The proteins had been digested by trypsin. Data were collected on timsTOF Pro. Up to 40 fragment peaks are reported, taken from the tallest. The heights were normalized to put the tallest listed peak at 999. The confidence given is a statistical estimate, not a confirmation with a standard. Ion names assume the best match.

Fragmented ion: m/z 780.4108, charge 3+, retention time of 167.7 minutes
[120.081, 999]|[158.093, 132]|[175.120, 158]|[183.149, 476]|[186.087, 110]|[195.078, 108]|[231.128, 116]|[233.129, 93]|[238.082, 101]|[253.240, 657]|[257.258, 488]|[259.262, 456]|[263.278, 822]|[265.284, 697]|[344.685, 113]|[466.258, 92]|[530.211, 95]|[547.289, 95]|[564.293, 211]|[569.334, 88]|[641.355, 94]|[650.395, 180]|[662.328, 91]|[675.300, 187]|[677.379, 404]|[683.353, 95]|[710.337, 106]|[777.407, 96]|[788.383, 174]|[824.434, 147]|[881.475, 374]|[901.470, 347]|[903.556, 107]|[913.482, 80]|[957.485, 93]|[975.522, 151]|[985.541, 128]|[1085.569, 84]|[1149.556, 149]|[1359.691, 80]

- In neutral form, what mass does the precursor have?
  In daltons, 2338.211, from (m/z − 1.00728) × 3.

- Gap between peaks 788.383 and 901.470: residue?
  A difference of 113.087 is observed; it matches leucine or isoleucine (L/I), residue mass 113.084.

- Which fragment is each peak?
  imm. F: 120.081
y1-NH3: 158.093
y1: 175.120
b3: 564.293
y5: 675.300
b4: 677.379
y6: 788.383
b5: 824.434
b6: 881.475
y7: 901.470
y9: 1149.556
y11: 1359.691

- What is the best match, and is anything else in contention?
  (+304.21)-DSGLFGVPLTM(+15.99)LLEQDQR (confidence 0.99)

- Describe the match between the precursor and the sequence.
  We calculate m/z 780.4127, so the error is -2.5 ppm.

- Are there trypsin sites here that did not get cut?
  No missed sites.

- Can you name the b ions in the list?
  b3, b4, b5 and b6.

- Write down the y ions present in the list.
  y1, y5, y6, y7, y9 and y11.